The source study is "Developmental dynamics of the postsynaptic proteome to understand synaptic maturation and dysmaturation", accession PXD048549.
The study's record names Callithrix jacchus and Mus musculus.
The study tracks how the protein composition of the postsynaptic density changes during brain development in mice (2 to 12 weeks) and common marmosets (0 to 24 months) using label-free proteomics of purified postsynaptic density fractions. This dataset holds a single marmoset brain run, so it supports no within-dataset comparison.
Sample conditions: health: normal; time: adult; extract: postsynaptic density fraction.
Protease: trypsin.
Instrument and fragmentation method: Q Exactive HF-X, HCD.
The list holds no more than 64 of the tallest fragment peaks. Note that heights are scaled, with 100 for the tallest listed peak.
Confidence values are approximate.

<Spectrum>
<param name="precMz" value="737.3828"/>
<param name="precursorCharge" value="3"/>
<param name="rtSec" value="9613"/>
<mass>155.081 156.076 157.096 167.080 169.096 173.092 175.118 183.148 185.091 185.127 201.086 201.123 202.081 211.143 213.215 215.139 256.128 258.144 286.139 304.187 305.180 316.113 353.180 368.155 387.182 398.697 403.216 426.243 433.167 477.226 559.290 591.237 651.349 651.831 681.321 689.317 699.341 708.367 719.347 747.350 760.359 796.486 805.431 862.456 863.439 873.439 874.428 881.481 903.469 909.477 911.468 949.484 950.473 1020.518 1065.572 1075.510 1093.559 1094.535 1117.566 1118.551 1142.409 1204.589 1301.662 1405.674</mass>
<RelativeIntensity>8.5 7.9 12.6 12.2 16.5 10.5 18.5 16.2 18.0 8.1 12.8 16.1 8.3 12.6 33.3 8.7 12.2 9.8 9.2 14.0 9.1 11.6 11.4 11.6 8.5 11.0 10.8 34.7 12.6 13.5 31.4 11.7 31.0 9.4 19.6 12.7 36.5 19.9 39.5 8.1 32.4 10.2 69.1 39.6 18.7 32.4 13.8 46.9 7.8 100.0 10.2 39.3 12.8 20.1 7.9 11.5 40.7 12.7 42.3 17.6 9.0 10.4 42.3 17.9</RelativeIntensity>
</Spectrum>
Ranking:
* SRSPSPSPLPSPASGPGPGAPGPR [firm]
PTMs: none; Formula: C95H152N30O31; Precursor error: +1.2 ppm; Intensity explained: 61%; Bonds covered: 13 of 23; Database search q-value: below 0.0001; Neutral mass: 2209.127 Da; Residues the ladder does not order: S1-S7, P18-A20, P21-P23
Identified fragments: b9+ (909.477), y9+ (805.431), a9+ (881.481), y13+ (1117.566), y15+ (1301.662), b11+ (1093.559), y10+ (862.456), y11+ (949.484), b7+ (699.341), y4+ (426.243), y13++ (559.290), y7+ (651.349), y12+ (1020.518), y8+ (708.367), b7-H2O+ (681.321), y1+ (175.118), internal-SP (185.091), internal-PA (169.096), internal-PL-CO (183.148), internal-PL (211.143), internal-SP-CO (157.096), internal-SPA (256.128), internal-SP-H2O (167.080), internal-PSPA (353.180), b8++ (398.697), y9++ (403.216), y14+ (1204.589), internal-GP (155.081)